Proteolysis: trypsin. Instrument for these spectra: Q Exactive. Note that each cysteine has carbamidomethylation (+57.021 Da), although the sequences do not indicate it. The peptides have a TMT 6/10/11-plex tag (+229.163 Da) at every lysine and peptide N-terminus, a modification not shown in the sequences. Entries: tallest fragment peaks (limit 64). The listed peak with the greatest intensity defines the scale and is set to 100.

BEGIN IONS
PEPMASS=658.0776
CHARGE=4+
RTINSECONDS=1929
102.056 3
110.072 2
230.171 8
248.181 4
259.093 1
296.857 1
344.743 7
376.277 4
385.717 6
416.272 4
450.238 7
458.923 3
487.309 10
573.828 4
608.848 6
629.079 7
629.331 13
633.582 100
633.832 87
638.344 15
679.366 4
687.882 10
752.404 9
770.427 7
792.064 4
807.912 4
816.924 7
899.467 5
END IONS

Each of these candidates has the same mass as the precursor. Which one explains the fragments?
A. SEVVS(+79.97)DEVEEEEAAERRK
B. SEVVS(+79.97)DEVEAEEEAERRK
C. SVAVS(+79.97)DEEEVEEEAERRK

C.

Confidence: confident
Peaks accounted for: y1 = 376.277; y3^2 = 344.743; y5^3 = 296.857; y7^2 = 573.828; y8^2 = 638.344; y9^2 = 687.882; y9^3 = 458.923; y10^2 = 752.404; y11^2 = 816.924; b2 = 416.272; b3 = 487.309; y9-17^2 = 679.366; y11-18^2 = 807.912; b6-98 = 770.427; b7-98 = 899.467; precursor-98^4 = 633.582; internal EE = 259.093; imm E = 102.056; cleaved tag = 230.171; precursor-98^4 M+1 = 633.832